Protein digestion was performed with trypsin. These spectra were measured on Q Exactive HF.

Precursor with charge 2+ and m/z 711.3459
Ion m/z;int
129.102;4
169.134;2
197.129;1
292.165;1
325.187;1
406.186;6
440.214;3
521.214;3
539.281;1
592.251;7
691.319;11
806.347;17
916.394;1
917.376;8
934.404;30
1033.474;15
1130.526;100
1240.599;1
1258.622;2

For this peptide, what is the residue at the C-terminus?
Arginine [R].

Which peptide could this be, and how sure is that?
YKPVQDVADAC(+57.02)R
Certainty: almost certain

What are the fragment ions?
406.186 y3 | 521.214 y4 | 592.251 y5 | 691.319 y6 | 806.347 y7 | 934.404 y8 | 1033.474 y9 | 1130.526 y10 | 1258.622 y11 | 292.165 b2 | 916.394 y8-H2O | 917.376 y8-NH3 | 169.134 internal PV-CO | 197.129 internal PV | 325.187 internal PVQ | 440.214 internal PVQD | 539.281 internal PVQDV

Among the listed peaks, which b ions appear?
b2.